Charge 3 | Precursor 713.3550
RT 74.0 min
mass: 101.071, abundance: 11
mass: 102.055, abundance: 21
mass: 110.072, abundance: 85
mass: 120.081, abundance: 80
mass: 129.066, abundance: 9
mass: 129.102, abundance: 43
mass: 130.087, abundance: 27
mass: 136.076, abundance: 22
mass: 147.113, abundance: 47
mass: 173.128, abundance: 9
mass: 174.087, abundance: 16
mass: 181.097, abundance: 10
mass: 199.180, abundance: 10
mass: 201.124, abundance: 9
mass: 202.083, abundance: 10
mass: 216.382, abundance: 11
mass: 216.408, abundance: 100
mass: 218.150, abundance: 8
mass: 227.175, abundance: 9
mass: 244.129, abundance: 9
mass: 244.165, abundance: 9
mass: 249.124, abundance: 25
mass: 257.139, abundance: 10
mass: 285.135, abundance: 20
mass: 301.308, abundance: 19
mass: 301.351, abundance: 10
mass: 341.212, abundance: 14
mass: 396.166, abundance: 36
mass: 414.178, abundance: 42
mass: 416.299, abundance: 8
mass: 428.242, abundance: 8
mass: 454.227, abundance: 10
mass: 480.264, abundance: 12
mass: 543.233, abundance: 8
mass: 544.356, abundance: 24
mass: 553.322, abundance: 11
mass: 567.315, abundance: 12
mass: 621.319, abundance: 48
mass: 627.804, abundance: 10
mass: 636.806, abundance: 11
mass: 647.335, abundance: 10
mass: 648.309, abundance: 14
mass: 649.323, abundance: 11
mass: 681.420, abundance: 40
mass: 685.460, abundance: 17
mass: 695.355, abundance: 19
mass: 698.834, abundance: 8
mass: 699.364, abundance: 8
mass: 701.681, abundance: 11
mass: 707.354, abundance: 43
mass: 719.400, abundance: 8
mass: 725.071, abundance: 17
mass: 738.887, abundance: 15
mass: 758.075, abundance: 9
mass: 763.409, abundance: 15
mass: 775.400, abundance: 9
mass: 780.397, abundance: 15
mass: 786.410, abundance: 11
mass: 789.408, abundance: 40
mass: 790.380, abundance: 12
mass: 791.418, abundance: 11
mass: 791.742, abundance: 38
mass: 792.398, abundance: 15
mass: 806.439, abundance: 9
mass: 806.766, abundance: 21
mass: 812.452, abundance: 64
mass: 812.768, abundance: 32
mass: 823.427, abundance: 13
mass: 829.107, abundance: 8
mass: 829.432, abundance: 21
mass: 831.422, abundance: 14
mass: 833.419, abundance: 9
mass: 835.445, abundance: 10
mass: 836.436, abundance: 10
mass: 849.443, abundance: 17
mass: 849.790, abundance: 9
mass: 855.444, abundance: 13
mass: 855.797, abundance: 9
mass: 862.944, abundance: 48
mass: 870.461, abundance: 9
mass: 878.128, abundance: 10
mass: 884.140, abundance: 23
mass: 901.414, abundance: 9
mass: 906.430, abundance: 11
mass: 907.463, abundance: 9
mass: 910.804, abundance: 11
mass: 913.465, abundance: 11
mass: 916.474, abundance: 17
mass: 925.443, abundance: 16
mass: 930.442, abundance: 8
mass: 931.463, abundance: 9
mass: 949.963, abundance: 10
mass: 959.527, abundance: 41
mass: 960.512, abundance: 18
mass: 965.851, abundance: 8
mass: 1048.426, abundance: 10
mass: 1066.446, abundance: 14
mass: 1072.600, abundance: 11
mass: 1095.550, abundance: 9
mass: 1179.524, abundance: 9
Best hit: EFHFTSSTEIFMHQLRK
P(correct): 99%
Formula: C97H144N26O27S | Precursor mass error: +0.8 ppm | Explained intensity: 50% | From protein: DmX-like protein 2 (Dmxl2, Q8BPN8) | Protein positions: 397-413 | Protein's organism: Mus musculus | Precursor neutral mass: 2137.043 Da | Residues whose order the peaks leave open: E1-F2, S7-E9, L15-R16
Annotation: [(101.07, "Imm-Q"), (102.06, "a1+"), (110.07, "Imm-H"), (120.08, "Imm-F"), (129.10, "y1-H2O+"), (130.09, "y1-NH3+"), (147.11, "y1+"), (249.12, "a2+"), (257.14, "int. FH-CO"), (285.14, "int. FH"), (341.21, "y5++"), (396.17, "b3-H2O+"), (414.18, "b3+"), (416.30, "y3+"), (480.26, "y7++"), (543.23, "b4-H2O+"), (544.36, "y4+"), (621.32, "y15+++"), (681.42, "y5+"), (695.36, "y11++"), (707.35, "p-H2O+++"), (738.89, "y12++"), (780.40, "y13-H2O++"), (789.41, "y13++"), (812.45, "y6+"), (862.94, "y14++"), (931.46, "y15++"), (959.53, "y7+"), (1048.43, "b9-H2O+"), (1066.45, "b9+"), (1072.60, "y8+"), (1179.52, "b10+")]

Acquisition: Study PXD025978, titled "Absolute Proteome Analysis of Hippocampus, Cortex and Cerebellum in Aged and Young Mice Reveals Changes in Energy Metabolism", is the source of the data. Sample from Mus musculus. The protease here was trypsin. The measurements used Q Exactive HF as the mass spectrometer and HCD for fragmentation.